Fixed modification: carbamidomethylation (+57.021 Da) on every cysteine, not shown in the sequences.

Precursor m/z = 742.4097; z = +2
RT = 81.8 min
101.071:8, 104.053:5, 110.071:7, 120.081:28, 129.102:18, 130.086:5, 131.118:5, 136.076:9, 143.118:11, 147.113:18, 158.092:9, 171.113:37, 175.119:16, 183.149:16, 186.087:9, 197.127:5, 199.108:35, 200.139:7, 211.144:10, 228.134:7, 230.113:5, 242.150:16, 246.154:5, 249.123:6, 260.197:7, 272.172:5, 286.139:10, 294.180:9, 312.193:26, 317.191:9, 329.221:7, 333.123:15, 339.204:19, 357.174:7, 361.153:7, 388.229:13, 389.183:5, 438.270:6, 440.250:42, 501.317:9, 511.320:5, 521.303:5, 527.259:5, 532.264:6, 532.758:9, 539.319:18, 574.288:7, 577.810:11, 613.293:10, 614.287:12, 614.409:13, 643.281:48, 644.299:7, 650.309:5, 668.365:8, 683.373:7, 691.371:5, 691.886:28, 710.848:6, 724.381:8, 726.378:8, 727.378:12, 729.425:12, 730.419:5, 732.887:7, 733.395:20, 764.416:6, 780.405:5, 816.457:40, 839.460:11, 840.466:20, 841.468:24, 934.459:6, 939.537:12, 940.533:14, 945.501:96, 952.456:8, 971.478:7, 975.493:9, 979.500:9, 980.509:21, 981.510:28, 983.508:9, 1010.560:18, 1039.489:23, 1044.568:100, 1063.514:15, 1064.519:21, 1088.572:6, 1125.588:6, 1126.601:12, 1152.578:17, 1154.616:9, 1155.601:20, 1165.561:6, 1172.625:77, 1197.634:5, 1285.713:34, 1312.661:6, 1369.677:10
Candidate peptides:
#1 TPIQVESDLLAAAR (prob. 99%)
Calculated monoisotopic mass: 1482.8042 Da | Mass error: +0.4 ppm | Bonds covered: 12 of 13 | Precursor neutral mass: 1482.805 Da | Residues whose order the peaks leave open: D8-L9
Ions assigned:
y10 1044.568
y9 945.501
y11 1172.625
b4 440.250
y8 816.457
a2 171.113
b2 199.108
y12 1285.713
y13++ 691.886
b3 312.193
y11-NH3 1155.601
int PIQ 339.204
b5 539.319
y1 175.119
int PI-CO 183.149
int IQ 242.150
y4 388.229
y7 729.425
y11-H2O++ 577.810
int PI 211.144
b9 983.508
y1-NH3 158.092
b3-H2O 294.180
y11-H2O 1154.616
y3 317.191
y5 501.317
immonium Q 101.071
b6 668.365
int QV 228.134
y13-NH3++ 683.373
int QV-CO 200.139
int QVE 357.174
int PIQV 438.270
y2 246.154
a5 511.320
b5-H2O 521.303
Apparently also in the isolation window: NAM(ox)LSNM(ox)ACSLIK (2+), giving y1 147.113, b2 186.087, y2 260.197, b3 333.123, y8 952.456, y9 1039.489, y10 1152.578

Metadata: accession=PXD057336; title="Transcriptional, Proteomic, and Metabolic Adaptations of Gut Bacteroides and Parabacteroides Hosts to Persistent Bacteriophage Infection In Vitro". Protease used: trypsin. Measured on Orbitrap Exploris 480 (HCD).